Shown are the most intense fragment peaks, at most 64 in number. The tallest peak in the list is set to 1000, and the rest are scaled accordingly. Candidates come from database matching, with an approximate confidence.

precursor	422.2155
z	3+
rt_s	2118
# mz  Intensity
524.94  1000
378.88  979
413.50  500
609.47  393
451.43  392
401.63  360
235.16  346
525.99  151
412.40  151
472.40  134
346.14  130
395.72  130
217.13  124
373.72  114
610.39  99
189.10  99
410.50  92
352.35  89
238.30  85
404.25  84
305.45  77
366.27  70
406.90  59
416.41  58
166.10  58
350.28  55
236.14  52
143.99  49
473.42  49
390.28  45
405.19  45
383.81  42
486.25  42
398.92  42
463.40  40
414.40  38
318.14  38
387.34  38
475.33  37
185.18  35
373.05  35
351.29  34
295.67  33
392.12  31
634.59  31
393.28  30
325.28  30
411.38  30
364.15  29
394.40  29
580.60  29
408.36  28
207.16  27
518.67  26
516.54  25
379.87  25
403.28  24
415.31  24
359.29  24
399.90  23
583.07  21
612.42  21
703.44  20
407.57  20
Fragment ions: {"475.33": "y3", "238.30": "y3 2+", "703.44": "y5", "352.35": "y5 2+", "235.16": "y5 3+", "401.63": "y6 2+", "451.43": "y7 2+", "524.94": "y8 2+", "217.13": "b2", "364.15": "b3", "395.72": "b7 2+", "346.14": "b3-H2O", "189.10": "a2"}
Interpretation: DTFVVLDYHR
Probability: 99%
PTMs: none
Molecular formula: C58H85N15O17
Calculated monoisotopic mass: 1263.6248 Da
Error: -0.1 ppm
Matched intensity: 40%
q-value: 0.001
Protein match: Guide RNA binding protein (Tb11.01.4860, Q382K8)
Location: 97-106
Residues the ladder does not order: D1-T2, L6-D7, Y8-R10

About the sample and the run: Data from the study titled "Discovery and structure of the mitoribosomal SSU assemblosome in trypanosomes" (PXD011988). The specimen is from Trypanosoma brucei brucei TREU927. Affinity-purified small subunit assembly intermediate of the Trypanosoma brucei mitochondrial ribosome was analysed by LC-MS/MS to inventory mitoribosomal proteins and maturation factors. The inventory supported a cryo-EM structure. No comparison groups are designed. Conditions of this sample: strain: TREU927; material: affinity-purified mitoribosomal small subunit assembly intermediate. Proteolytic enzyme: trypsin. The data come from LTQ Orbitrap Elite. Expect fragment mass errors of up to 0.5 m/z.